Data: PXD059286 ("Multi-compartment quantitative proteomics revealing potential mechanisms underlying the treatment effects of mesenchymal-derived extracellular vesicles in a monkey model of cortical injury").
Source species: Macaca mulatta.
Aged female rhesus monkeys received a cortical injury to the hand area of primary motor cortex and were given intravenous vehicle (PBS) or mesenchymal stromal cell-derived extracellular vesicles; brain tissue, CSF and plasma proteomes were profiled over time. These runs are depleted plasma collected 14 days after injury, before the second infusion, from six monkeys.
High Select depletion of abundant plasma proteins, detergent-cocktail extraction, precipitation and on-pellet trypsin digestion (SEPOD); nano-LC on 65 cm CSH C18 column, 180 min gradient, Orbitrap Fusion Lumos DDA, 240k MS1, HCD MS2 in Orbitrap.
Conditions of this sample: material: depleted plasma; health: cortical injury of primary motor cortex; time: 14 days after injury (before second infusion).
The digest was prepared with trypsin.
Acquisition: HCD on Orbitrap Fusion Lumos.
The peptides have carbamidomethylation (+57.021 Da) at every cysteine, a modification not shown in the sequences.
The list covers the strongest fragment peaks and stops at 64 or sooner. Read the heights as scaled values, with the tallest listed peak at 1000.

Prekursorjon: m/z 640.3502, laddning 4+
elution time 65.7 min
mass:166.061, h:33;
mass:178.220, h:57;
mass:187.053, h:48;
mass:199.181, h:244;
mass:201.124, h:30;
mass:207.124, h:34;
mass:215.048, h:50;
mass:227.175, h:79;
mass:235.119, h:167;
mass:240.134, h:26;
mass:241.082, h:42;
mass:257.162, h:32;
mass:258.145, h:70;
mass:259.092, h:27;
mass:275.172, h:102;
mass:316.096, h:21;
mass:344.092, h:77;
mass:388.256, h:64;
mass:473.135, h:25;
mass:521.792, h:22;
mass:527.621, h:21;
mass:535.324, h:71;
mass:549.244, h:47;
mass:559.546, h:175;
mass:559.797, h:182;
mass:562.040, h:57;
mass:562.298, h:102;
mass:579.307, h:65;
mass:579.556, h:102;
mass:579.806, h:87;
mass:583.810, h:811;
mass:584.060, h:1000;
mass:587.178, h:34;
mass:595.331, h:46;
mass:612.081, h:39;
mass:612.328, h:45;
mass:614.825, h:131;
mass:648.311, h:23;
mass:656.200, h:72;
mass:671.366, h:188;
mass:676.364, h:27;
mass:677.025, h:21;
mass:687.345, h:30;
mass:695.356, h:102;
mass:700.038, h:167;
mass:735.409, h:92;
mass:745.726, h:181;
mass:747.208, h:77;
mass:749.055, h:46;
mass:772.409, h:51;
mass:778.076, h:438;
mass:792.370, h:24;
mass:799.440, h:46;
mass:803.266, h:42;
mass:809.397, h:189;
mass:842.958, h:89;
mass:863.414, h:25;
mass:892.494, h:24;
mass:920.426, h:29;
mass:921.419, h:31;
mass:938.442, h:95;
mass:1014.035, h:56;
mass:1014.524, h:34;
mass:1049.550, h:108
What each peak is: 521.79 -> y8++, 614.83 -> y10++ +GE, 671.37 -> y11++ +I, 735.41 -> y12++ +K, 799.44 -> y13++ +Q, 842.96 -> y14++ +S, 892.49 -> y15++ +V, 595.33 -> y15+++, 1014.04 -> y17++ +NE, 676.36 -> y17+++, 1049.55 -> y18++ +A, 700.04 -> y18+++, 745.73 -> y19+++ +H, 559.55 -> y19++++, 778.08 -> y20+++ +P, 583.81 -> y20++++, 612.08 -> y21++++ +L, 227.18 -> b2 +LL, 199.18 -> a2, 549.24 -> int. PHANE, 648.31 -> int. PHANEV, 559.80 -> y19++++ iso1, 584.06 -> y20++++ iso1, 612.33 -> y21++++ iso1
Peptide: LLPHANEVSQKIGENVRELQQR
P(correct): 0.99
Close rivals: none close
Modifications: none | Elemental formula: C109H184N36O35 | Calculated mass: 2557.3725 Da | Error: -0.3 ppm | Matched intensity: 65% | Bonds covered: 12 of 21 | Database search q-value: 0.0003 | Observed mass: 2557.372 Da | Order taken from the database: N6-E7, G13-E14, N15-R22